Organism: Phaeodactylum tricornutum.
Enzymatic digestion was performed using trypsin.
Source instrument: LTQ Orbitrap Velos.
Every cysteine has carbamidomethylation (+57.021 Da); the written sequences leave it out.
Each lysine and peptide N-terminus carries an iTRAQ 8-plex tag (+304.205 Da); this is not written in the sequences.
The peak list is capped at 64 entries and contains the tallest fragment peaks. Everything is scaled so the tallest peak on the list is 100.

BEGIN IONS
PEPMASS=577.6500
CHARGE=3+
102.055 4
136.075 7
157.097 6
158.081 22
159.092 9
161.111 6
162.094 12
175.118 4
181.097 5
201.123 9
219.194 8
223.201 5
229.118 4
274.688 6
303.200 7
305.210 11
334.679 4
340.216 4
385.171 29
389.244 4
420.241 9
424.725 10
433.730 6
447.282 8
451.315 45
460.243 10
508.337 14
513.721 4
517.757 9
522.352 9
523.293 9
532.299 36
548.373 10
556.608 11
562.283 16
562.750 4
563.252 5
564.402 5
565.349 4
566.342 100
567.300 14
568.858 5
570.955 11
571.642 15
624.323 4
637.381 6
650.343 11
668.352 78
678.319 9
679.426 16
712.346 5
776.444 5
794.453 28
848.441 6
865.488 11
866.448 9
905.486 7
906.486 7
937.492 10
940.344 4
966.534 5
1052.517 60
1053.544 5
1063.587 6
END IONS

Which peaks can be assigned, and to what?
451.315 is y1; 566.342 is y2; 679.426 is y3; 340.216 is y3^2+; 794.453 is y4; 865.488 is y5; 966.534 is y6; 1063.587 is y7; 532.299 is y7^2+; 420.241 is b1; 567.300 is b2; 668.352 is b3; 866.448 is b5; 937.492 is b6; 1052.517 is b7; 776.444 is y4-H2O; 523.293 is y7-H2O^2+; 650.343 is b3-H2O; 848.441 is b5-H2O; 571.642 is precursor-H2O^3+; 201.123 is int N[Deamidated]I-CO; 229.118 is int N[Deamidated]I; 385.171 is int PTAN[Deamidated]; 305.210 is whole tag

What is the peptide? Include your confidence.
#1 DFTPTAN[Deamidated]IDK: 99%